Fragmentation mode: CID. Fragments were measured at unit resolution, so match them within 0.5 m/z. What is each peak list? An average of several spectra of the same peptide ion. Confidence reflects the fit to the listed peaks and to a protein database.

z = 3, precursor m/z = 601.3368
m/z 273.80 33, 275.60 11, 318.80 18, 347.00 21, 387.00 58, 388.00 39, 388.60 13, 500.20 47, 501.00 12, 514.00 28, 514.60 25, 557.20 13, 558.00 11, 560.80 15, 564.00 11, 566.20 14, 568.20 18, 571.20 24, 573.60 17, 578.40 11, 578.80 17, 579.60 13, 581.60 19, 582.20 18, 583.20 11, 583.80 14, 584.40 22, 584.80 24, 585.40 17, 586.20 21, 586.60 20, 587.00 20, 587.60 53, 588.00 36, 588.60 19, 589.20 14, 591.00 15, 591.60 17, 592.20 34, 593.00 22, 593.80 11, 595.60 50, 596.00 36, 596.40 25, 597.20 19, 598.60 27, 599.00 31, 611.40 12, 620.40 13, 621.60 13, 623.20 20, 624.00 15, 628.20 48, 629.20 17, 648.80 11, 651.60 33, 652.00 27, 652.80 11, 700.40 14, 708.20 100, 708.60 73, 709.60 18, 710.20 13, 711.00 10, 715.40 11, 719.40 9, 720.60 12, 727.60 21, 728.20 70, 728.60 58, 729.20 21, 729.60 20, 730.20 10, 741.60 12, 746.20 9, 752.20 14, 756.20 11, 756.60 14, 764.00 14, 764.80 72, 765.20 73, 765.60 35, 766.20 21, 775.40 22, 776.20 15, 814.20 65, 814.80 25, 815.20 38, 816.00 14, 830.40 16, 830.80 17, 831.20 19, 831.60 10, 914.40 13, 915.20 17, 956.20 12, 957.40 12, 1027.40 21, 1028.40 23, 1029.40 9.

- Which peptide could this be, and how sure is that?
  AAGFPLNDQLFQLIVR
Confidence: very high

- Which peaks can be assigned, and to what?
  y2 (273.80), b4 (347.00), y3 (387.00), y4 (500.20), b6 (557.20), y9^2 (566.20), b11^2 (587.60), y10^2 (623.20), y5 (628.20), y5+i (629.20), b12^2 (651.60), b13^2 (708.20), y12^2 (728.20), b14^2 (765.20), y6 (775.40), b15^2 (814.20), y14^2 (830.40), b10 (1027.40)

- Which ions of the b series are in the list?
  b4, b6, b10, b11, b12, b13, b14 and b15.

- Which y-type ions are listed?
  y2, y3, y4, y5, y6, y9, y10, y12 and y14.

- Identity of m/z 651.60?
  The peak at m/z 651.60 is the ion b12^2, which here means the first 12 residues (AAGFPLNDQLFQ), charge 2+.